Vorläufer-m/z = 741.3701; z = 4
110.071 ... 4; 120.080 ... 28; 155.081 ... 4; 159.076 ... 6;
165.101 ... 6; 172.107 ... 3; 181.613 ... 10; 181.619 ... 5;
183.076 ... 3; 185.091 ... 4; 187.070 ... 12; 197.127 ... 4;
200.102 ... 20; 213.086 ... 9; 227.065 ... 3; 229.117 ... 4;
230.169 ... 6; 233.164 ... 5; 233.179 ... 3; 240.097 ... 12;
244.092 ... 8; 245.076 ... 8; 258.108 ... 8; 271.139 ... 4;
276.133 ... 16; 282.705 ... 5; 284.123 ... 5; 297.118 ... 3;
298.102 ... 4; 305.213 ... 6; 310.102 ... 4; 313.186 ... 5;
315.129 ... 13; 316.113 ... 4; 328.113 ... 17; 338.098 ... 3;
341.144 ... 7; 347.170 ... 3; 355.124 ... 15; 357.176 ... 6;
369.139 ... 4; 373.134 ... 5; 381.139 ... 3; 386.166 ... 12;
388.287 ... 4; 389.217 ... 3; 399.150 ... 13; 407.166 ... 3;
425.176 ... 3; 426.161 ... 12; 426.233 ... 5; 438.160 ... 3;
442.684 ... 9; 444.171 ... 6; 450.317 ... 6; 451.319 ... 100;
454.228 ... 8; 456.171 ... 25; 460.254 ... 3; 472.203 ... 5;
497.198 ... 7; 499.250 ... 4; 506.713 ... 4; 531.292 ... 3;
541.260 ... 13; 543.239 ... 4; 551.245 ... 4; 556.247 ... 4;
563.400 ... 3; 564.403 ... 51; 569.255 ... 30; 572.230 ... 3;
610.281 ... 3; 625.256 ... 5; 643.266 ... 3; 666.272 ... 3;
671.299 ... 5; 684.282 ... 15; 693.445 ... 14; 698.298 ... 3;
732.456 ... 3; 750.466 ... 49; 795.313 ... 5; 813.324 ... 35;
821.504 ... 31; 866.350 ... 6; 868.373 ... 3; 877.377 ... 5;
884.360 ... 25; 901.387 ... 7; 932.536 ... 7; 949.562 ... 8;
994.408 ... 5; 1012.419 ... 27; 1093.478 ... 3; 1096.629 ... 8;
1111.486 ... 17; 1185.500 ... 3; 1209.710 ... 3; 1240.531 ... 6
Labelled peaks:
* 451.32 = y1 +K(+304.21)
* 564.40 = y2 +L
* 282.71 = y2^2
* 693.45 = y3 +E
* 750.47 = y4 +G
* 821.50 = y5 +A
* 949.56 = y6 +Q
* 1096.63 = y7 +F
* 1209.71 = y8 +L
* 213.09 = b2 +DP
* 328.11 = b3 +D
* 399.15 = b4 +A
* 456.17 = b5 +G
* 569.26 = b6 +I
* 684.28 = b7 +D
* 813.32 = b8 +E
* 884.36 = b9 +A
* 1012.42 = b10 +Q
* 1111.49 = b11 +V
* 1240.53 = b12 +E
* 732.46 = y4-H2O
* 932.54 = y6-NH3
* 310.10 = b3-H2O
* 381.14 = b4-H2O
* 438.16 = b5-H2O
* 551.25 = b6-H2O
* 666.27 = b7-H2O
* 795.31 = b8-H2O
* 866.35 = b9-H2O
* 994.41 = b10-H2O
* 1093.48 = b11-H2O
* 185.09 = a2
* 541.26 = a6
* 159.08 = internal DA-CO
* 172.11 = internal AQ-CO
* 187.07 = internal DA
* 200.10 = internal AQ
* 227.07 = internal DE-H2O
* 229.12 = internal ID
* 240.10 = internal EQ-H2O
* 244.09 = internal QD
* 245.08 = internal DE
* 258.11 = internal EQ
* 271.14 = internal AQA
* 276.13 = internal FQ
* 284.12 = internal PDA
* 298.10 = internal DEA-H2O
* 313.19 = internal QAL
* 315.13 = internal QDA
* 316.11 = internal DEA
* 341.14 = internal PDAG
* 347.17 = internal FQA
* 355.12 = internal EQD-H2O
* 357.18 = internal QVE
* 373.13 = internal EQD
* 386.17 = internal DAQA
* 389.22 = internal LFQ
* 444.17 = internal DEAQ
* 454.23 = internal PDAGI
* 460.25 = internal QALF
* 472.20 = internal VEQD
* 120.08 = imm F
* 305.21 = whole tag
Matches:
1) DPDAGIDEAQVEQDAQALFQAGELK(+304.21): 99%
PTMs: a TMTpro tag on K25; Elemental formula: C121[13C]7H201N31[15N]2O47; Matched intensity: 82%; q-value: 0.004; Neutral mass: 2961.451 Da; Order taken from the database: D1-P2, Q13-A17

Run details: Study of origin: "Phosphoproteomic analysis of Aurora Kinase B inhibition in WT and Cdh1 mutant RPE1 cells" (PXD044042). The origin of the sample is Homo sapiens. Sample conditions: strain: RPE1; material: cells; tmt mix: wild type and Cdh1 mutant, barasertib and untreated. Enzyme: trypsin. The fragmentation method was HCD, and the measurements were made on Orbitrap Eclipse.